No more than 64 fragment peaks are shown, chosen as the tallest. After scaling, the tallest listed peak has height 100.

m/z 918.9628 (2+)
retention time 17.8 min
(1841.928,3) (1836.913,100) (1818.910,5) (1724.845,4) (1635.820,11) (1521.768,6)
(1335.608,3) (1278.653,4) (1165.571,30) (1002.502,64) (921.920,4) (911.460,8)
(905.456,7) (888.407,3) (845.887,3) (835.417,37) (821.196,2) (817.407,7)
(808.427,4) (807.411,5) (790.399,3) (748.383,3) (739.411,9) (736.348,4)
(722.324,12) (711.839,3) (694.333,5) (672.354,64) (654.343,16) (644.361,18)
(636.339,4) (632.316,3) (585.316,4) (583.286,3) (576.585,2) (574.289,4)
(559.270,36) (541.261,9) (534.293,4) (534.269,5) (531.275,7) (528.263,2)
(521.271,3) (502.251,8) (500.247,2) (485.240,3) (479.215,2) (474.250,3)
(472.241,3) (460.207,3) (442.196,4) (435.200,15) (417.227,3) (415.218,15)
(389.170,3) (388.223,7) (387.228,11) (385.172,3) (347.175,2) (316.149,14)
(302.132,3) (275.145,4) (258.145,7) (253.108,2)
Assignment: ISDVSGIYPSGNIVMER
Probability correct: 99%
Not ruled out: n/a
PTMs: none
Monoisotopic mass: 1835.9087 Da
Precursor error: +1.3 ppm
Cleavages seen: 9 of 16
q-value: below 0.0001
Protein match: UBX domain-containing protein 3 (UBX3, Q12229)
Organism: Saccharomyces cerevisiae
Residues whose order the peaks leave open: I1-D3, S10-I13, M15-R17
Annotation: SGI internal (258.15), SDV internal (302.13), b3 (316.15), b4 (415.22), y3 (435.20), b5 (502.25), a6 (531.28), y4 (534.27), b6-H2O (541.26), b6 (559.27), y10++ (583.29), a7 (644.36), b7-H2O (654.34), b7 (672.35), b8-H2O (817.41), b8 (835.42), y8 (905.46), y9 (1002.50), y10 (1165.57), y11 (1278.65), y14 (1521.77), precursor (1836.91)

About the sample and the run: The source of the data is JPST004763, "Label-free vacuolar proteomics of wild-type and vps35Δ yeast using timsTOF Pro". The sample under study is from Saccharomyces cerevisiae. Conditions of this sample: strain: BY4741; material: isolated vacuoles; genotype: wild type; time: stationary phase. The enzyme used for digestion was trypsin. The instrument was timsTOF Pro.